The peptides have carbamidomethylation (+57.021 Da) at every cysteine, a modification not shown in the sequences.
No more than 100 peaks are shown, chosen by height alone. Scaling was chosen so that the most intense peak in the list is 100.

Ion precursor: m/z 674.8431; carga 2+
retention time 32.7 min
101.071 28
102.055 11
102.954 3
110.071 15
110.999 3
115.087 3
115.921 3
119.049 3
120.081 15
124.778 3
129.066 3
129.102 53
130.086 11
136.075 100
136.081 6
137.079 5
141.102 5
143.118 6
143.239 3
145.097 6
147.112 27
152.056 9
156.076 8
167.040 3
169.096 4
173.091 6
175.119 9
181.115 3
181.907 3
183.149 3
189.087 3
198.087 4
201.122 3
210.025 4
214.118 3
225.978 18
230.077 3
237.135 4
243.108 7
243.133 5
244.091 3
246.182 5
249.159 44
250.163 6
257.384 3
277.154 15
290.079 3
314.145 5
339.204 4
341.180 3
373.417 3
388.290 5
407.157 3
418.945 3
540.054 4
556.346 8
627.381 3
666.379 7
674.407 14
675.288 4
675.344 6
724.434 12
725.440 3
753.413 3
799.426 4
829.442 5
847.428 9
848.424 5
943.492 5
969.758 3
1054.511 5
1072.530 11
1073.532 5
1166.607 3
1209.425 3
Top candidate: YLENYYDLKK - 0.99
Precursor error: +0.4 ppm
Taxon: Homo sapiens
Neutral mass: 1347.672 Da
Order not fixed by the main ion series: Y1-L2, Y6-D7, L8-K9
Peak labels: 147.112 y1 +K, 388.290 y3 +LK, 666.379 y5 +YD, 829.442 y6 +Y, 943.492 y7 +N, 1072.530 y8 +E, 277.154 b2 +YL, 129.102 y1-H2O, 130.086 y1-NH3, 1054.511 y8-H2O, 249.159 a2, 407.157 ENY internal, 102.055 imm(E), 136.075 imm(Y), 137.079 imm(Y) M+1, 250.163 a2 M+1, 1073.532 y8 M+1

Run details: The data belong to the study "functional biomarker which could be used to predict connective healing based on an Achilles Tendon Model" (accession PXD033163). The sample analysed here came from Homo sapiens. enzyme=trypsin. The data were collected using HCD fragmentation.